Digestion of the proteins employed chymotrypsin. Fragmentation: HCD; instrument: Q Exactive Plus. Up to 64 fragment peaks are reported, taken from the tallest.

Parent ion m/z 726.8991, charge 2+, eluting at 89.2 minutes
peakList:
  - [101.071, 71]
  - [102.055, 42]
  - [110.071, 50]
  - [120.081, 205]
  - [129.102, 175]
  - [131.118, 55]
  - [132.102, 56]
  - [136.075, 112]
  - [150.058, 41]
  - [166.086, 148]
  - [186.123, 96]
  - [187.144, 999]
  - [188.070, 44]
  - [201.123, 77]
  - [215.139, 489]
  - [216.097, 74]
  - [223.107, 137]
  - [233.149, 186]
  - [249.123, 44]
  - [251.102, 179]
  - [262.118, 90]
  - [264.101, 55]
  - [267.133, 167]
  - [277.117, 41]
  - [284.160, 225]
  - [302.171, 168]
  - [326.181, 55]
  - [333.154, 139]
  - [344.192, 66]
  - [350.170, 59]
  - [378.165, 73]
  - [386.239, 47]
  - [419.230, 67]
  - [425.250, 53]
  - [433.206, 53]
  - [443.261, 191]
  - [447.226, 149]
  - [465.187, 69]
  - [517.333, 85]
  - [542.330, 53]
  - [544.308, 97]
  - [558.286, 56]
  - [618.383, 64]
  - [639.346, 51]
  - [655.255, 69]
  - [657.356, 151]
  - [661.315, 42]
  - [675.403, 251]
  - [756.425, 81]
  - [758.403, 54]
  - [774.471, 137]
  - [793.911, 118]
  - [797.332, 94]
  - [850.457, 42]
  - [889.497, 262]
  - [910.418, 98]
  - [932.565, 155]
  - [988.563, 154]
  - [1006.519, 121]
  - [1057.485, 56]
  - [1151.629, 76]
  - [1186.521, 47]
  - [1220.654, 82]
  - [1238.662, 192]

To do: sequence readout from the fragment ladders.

The precursor at m/z 726.8991, charge 2+, has a neutral mass of 1451.784 Da.

y ladder as read from the C-terminus, with water plus a proton (19.018) as the base:
y1 132.102: +113.084 = L/I
y2 233.149: +101.047 = T
y? 517.333: +284.184 = a mass that would fit K + R
y? 618.383: +101.050 = T
y? 675.403: +57.020 = G
y? 774.471: +99.068 = V
y? 889.497: +115.026 = D
y? 988.563: +99.066 = V
y? 1151.629: +163.066 = Y
y? 1238.662: +87.033 = S
MH+ minus the last y ion: 214.13 = a mass that would fit L/I + T

b ladder, starting at 1.007 for a proton, read from the N-terminus:
b2 215.139: +214.132 = a mass that would fit L/I + T
b3 302.171: +87.032 = S
b? 1220.654: +918.483 = a gap that this step does not resolve
What is left from the last b ion to MH+ less water: 214.13 = a mass that would fit L/I + T

These steps get as far as [gap 214.132]SYVDVGT[gap 284.184]TL, leaving the gaps open. Leu and Ile weigh the same, so both are written L.

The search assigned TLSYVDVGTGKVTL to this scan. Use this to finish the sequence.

The gap of 214.132 is TL, calculated 214.132.
The gap of 284.184 is GKV, calculated 284.185.
Total: 1451.787 Da calculated, 1451.784 Da from the precursor.

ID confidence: 0.99
What each peak is:
132.102 y1
136.075 immonium Y
186.123 GK internal
187.144 a2
201.123 LS internal
215.139 b2
216.097 GTG internal
223.107 SY-CO internal
233.149 y2
251.102 SY internal
284.160 b3-H2O
302.171 b3
344.192 GTGK internal
350.170 SYV internal
378.165 YVD internal
386.239 TGKV internal
447.226 b4-H2O
517.333 y5
618.383 y6
661.315 b6-H2O
675.403 y7
774.471 y8
889.497 y9
988.563 y10
1151.629 y11
1220.654 b12
1238.662 y12